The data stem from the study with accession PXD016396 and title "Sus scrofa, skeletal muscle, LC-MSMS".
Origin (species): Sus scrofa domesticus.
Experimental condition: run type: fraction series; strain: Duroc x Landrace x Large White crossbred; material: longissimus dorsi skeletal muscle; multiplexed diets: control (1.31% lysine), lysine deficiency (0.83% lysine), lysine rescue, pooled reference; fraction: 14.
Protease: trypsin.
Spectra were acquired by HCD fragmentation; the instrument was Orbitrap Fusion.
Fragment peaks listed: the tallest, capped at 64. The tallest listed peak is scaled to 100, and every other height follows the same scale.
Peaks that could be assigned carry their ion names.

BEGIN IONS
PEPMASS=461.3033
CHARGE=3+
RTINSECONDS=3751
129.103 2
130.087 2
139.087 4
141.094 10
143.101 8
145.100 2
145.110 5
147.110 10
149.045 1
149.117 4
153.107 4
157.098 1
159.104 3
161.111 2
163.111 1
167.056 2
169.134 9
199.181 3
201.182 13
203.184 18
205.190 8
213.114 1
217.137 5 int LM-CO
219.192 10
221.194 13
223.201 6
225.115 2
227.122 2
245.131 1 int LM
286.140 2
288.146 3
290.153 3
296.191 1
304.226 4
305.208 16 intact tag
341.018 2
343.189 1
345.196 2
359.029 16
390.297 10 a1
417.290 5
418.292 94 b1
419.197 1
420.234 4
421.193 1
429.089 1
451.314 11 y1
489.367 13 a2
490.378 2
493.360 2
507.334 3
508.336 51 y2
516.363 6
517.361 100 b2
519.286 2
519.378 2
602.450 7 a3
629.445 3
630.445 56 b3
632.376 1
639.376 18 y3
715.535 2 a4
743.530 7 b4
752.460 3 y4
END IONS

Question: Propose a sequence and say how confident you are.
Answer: [iTRAQ8plex]-LVLLMGK[iTRAQ8plex]
P(correct): 99%

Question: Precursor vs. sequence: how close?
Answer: The m/z should be 461.3069 in theory, so the error is -7.8 ppm.

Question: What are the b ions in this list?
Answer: b1, b2, b3 and b4.

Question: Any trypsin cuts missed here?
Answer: No.